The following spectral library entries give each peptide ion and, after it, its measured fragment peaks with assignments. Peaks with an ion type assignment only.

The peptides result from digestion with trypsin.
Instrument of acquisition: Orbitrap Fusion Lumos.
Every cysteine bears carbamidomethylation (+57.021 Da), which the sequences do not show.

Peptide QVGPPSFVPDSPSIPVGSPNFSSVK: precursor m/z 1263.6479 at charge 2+
101.071=3 (a1); 127.086=4 (int GP-CO); 155.081=5 (int GP); 200.139=3 (a2); 212.101=4 (int PN); 254.150=3 (int VGP); 264.133=4 (int PPS-H2O); 282.144=5 (int PPS); 300.121=4 (int PDS); 333.211=3 (y3)
339.166=4 (int GPPS); 341.183=3 (int PVGS); 359.172=4 (int PNF); 365.181=10 (b4-NH3); 420.239=4 (y4); 429.213=8 (int PPSF); 528.281=16 (int PPSFV); 549.274=5 (b6-NH3); 681.345=3 (y6); 695.355=7 (b7-H2O)
696.345=4 (b7-NH3); 713.363=4 (b7); 778.407=42 (y7); 794.423=5 (b8-H2O); 795.411=6 (b8-NH3); 812.427=12 (b8); 865.444=9 (y8); 922.461=23 (y9); 1006.492=3 (b10-H2O); 1100.579=5 (y11-H2O)
1101.563=4 (y11-NH3); 1118.582=100 (y11); 1231.673=4 (y12); 1415.758=7 (y14); 1502.778=12 (y15); 1714.862=24 (y17); 2242.152=10 (y22)
Reliability: 0.99

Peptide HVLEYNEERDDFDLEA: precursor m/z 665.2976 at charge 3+
102.055=15 (imm(E)); 110.071=21 (imm(H)); 120.081=5 (imm(F)); 136.075=3 (imm(Y)); 201.087=27 (y2-H2O); 209.139=40 (a2); 215.139=2 (int LE-CO); 219.096=4 (y2); 237.134=38 (b2); 243.133=4 (int LE)
332.208=14 (b3-H2O); 350.217=7 (b3); 479.260=8 (b4); 642.323=3 (b5); 756.370=2 (b6); 822.843=3 (y13(2+)); 823.335=3 (b13-NH3(2+)); 885.409=4 (b7); 888.388=4 (b14(2+)); 1382.593=3 (b11-H2O)
1400.604=18 (b11); 1547.672=5 (b12); 1662.697=100 (b13)
Reliability: 0.99

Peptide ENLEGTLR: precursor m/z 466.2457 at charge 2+
102.055=10 (a1); 158.092=2 (y1-NH3); 175.119=19 (y1); 215.139=3 (int TL); 216.097=4 (a2); 226.082=22 (b2-H2O); 227.065=3 (b2-NH3); 243.133=5 (int LE); 244.092=17 (b2); 271.174=8 (y2-NH3)
288.203=8 (y2); 339.165=8 (b3-H2O); 357.176=2 (b3); 389.248=6 (y3); 428.261=5 (y4-H2O); 429.246=4 (y4-NH3); 446.271=100 (y4); 557.303=27 (y5-H2O); 575.315=77 (y5); 688.398=41 (y6)
802.441=5 (y7)
Reliability: 0.99

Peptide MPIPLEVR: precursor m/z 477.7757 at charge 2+
175.119=9 (y1); 183.148=5 (int PI-CO); 201.105=30 (a2); 211.144=1 (int PI); 229.100=54 (b2); 257.159=1 (y2-NH3); 274.188=2 (y2); 314.189=3 (a3); 340.185=6 (int PLE); 342.184=2 (b3)
439.255=2 (int PLEV); 516.310=6 (y4); 596.339=4 (y5-NH3); 613.365=100 (y5); 726.446=27 (y6)
Reliability: 0.98